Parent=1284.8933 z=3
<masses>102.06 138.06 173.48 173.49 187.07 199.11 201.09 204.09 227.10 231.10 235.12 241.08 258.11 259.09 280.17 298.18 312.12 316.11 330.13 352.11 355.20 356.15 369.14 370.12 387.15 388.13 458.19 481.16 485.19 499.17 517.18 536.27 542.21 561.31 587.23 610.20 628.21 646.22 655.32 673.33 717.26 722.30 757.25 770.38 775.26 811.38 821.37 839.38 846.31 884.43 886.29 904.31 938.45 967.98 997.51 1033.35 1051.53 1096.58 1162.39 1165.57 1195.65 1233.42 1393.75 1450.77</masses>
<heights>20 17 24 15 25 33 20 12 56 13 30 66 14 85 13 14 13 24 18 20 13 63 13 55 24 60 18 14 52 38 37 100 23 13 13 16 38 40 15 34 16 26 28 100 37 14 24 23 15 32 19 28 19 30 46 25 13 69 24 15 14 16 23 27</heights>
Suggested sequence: EEEEEEEEEAEAGEEAVPEEEGPTVVLNPHPSLGY, near certain
Error: +0.9 ppm; Matched intensity: 82%; Bond coverage: 19 of 34; Protein: Chromogranin-A (CHGA, P10645); Taxon: Homo sapiens; Precursor neutral mass: 3851.658 Da
Peak annotations:
536.27	y5
770.38	y7
259.09	b2
1096.58	y10
241.08	b2-18
356.15	int. PEE
388.13	b3
227.10	int. PE
370.12	b3-18
485.19	int. PEEE
997.51	y9
646.22	b5
499.17	b4-18
628.21	b5-18
517.18	b4
775.26	b6
673.33	y6
199.11	int. PT
884.43	y8
235.12	int. PH
967.98	y18^2+
904.31	b7
757.25	b6-18
1450.77	y14
187.07	int. GE
1033.35	b8
387.15	int. EAGE
1162.39	b9
316.11	int. GEE
1393.75	y13
542.21	int. PEEEG
102.06	a1
201.09	int. EA
886.29	b7-18
330.13	int. EEA
1233.42	b10
655.32	y6-18
298.18	int. PTV
258.11	int. EAG
1195.65	y11
280.17	int. PTV-18
312.12	int. EEA-18
355.20	int. GPTV
231.10	a2

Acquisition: The sample analysed here came from Homo sapiens. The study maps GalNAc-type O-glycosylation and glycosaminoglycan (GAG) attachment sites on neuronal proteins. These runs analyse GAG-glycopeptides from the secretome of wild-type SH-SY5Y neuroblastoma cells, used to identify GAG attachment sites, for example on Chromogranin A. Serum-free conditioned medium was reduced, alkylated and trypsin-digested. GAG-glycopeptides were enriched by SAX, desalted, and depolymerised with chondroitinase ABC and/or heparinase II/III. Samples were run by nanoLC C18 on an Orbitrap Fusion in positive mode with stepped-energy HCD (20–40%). The peptides result from digestion with trypsin. Run on Orbitrap Fusion, fragmented with HCD.